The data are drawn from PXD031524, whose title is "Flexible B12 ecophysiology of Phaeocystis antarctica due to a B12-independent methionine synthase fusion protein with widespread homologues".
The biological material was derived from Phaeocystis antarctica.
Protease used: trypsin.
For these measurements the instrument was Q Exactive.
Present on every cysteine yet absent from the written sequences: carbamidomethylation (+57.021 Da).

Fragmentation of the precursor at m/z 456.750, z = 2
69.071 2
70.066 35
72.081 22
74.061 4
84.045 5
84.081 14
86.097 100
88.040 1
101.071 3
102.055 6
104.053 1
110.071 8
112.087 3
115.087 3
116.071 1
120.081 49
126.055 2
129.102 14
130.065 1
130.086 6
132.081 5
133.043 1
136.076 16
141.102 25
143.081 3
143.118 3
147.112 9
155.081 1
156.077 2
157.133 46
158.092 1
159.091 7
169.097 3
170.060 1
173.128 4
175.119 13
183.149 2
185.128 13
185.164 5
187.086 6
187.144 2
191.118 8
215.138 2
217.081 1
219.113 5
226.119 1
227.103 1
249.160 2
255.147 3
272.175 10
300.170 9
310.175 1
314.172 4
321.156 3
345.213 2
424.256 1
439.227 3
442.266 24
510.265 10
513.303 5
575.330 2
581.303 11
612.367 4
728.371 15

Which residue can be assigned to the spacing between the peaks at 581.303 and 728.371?
The two peaks differ by 147.068; this matches phenylalanine (F), residue mass 147.068.

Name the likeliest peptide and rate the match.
{"AIFAATYR": "99%"}

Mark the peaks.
[(86.097, "imm L/I"), (120.081, "imm F"), (157.133, "a2"), (136.076, "imm Y"), (728.371, "y6"), (185.128, "b2"), (175.119, "y1"), (581.303, "y5"), (510.265, "y4"), (191.118, "internal-FA-CO"), (219.113, "internal-FA"), (74.061, "imm T"), (112.087, "imm R-NH3"), (115.087, "internal-AA-CO"), (439.227, "y3"), (321.156, "y2-NH3"), (143.081, "internal-AA"), (158.092, "y1-NH3")]

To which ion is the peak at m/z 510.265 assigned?
At m/z 510.265: y4, corresponding to the last 4 residues (ATYR), charge 1+.

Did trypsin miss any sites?
No missed sites.

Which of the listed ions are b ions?
b2.